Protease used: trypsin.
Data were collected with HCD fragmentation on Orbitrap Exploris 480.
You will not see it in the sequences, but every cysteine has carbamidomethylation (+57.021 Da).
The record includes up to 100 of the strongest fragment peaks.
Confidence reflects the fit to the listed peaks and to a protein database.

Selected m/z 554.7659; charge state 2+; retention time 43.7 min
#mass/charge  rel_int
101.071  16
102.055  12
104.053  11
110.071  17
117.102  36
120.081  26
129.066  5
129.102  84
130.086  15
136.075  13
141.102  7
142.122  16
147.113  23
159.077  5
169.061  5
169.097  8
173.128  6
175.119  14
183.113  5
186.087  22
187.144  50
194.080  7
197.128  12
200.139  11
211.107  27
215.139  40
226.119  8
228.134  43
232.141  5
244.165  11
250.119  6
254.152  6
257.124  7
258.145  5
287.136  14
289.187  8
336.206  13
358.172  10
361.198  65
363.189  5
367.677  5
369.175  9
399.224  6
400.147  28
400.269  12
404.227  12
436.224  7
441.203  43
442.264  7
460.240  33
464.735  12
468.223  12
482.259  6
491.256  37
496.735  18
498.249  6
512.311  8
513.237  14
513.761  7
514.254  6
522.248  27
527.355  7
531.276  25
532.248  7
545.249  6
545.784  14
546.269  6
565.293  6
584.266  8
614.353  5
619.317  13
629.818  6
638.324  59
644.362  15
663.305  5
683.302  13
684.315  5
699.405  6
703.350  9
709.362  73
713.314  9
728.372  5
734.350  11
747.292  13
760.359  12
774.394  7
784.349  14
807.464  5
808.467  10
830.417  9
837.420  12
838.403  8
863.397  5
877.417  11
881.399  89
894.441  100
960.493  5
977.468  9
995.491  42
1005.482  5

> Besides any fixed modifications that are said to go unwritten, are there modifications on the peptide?
Negative.

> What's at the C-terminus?
Glutamate, symbol E.

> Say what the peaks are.
881.399 [y8]; 441.203 [y8²⁺]; 228.134 [b2]; 400.147 [y3]; 211.107 [b2-NH3]; 110.071 [immonium H]; 101.071 [immonium Q]; 784.349 [y7]; 513.237 [y4]; 102.055 [immonium E]; 200.139 [a2]; 713.314 [y6]; 584.266 [y5]; 863.397 [y8-H2O]

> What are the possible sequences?
VQPAEALHDE
Estimated probability: 99%
Close rivals: none close

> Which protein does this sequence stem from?
FtsX-like permease family protein (BILFYP9_03083, A0A6N2WBG3, Bacteroides intestinalis), residues 403 to 412; number of other genes with the same peptide: 4.